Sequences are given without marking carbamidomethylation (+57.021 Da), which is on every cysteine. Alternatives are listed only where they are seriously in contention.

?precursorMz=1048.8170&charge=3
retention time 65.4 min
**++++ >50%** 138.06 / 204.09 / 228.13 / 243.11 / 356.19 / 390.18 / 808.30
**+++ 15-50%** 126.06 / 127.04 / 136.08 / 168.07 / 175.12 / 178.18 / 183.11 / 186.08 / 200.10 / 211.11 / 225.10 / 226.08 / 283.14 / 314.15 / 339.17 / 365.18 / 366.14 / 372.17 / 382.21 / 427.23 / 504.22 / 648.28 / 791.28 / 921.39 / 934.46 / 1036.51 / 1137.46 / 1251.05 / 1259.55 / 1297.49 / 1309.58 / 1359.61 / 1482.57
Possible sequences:
1) LNQATVTSNRPGLFYGQCSEICGSNHSF: very likely, 90%
Chemical formula: C133H202N40O45S2 | Bond coverage: 12 of 27 | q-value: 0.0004 | Measured neutral mass: 3143.429 Da
Assigned peaks:
- Y immonium, 136.08
- int QA, 200.10
- b2-NH3, 211.11
- int HS, 225.10
- b2, 228.13
- int NQ, 243.11
- int NQA, 314.15
- b3-NH3, 339.17
- b3, 356.19
- y3-H2O, 372.17
- y3, 390.18
- b4, 427.23
- y4, 504.22
- y6, 648.28
- y7-NH3, 791.28
- y7, 808.30
- y8, 921.39
- y10, 1137.46
- y22-NH3^2, 1251.05
- y22^2, 1259.55
- y11, 1297.49
- y24^2, 1359.61
- y13, 1482.57

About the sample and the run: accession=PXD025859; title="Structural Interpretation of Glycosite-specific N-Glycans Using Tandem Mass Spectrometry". Experimental condition: organism: Mus musculus; material: brain; treatment: hexosaminidase. Proteolysis: trypsin. Instrument used: Orbitrap Fusion Lumos. Fragmentation used: HCD.